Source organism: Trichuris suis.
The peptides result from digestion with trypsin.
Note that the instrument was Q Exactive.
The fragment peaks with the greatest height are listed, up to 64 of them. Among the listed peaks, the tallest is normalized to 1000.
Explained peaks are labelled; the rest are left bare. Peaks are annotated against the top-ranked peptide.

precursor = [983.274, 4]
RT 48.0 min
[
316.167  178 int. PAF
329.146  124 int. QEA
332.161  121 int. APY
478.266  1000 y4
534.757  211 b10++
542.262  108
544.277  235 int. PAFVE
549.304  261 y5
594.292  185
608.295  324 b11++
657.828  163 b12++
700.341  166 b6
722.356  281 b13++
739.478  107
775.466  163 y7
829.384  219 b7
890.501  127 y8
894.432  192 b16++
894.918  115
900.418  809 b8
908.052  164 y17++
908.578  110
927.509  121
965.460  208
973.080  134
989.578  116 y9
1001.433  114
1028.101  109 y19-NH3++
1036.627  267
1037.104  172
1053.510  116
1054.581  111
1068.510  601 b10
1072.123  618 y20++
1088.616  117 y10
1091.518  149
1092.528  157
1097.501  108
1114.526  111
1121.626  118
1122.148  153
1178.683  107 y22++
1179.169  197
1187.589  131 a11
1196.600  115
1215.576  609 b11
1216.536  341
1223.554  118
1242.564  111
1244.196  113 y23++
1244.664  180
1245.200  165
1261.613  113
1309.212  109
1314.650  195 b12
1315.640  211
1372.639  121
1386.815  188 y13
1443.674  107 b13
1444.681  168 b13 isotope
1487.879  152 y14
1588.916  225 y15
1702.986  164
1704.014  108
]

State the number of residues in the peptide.
Number of residues: 36.

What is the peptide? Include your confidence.
YSAIHQEAPAFVEMNVAQEILTTGIKVVDLLAPYAK 99%

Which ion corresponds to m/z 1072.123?
The peak at m/z 1072.123 is assigned to y20++, which represents the last 20 residues (AQEILTTGIKVVDLLAPYAK), charge 2+.

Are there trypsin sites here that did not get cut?
Missed after K26; count 1.

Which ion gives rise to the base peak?
The ion y4 gives the peak at m/z 478.266; it corresponds to the last 4 residues (PYAK), charge 1+.

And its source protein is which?
ATP synthase subunit beta (M514_04533, A0A085NIG7), residues 190 to 225 (other genes whose proteins hold it: 1).